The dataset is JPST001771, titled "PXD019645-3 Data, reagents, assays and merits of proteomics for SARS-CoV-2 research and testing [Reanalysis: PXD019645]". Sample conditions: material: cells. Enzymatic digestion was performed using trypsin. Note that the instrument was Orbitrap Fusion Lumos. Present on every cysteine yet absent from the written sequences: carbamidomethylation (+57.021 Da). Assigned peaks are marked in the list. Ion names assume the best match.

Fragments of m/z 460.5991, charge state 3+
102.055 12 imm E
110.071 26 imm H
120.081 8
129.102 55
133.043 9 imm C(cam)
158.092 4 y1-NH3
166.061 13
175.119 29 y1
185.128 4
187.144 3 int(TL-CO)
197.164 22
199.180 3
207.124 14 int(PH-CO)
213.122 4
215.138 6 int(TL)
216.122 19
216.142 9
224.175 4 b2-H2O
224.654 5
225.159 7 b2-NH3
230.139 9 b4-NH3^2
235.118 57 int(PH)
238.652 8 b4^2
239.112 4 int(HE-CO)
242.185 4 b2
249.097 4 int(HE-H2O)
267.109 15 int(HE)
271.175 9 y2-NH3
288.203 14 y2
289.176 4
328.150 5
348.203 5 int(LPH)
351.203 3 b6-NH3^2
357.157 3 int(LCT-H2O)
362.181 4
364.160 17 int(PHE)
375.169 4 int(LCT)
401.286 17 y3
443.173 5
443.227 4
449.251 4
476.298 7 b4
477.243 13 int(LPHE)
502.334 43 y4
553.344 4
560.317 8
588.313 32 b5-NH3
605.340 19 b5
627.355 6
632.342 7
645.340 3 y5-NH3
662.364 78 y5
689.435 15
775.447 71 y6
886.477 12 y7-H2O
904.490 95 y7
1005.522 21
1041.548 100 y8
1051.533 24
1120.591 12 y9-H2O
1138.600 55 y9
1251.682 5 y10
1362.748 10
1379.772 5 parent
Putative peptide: KLPHELCTLIR (almost certain, 99%)
Modifications: only the fixed ones; Chemical formula: C61H106N18O16S; Calculated monoisotopic mass: 1378.7755 Da; Precursor error: -0.0 ppm; Matched intensity: 76%; Bond coverage: 10 of 10; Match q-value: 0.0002; Order not fixed by the main ion series: none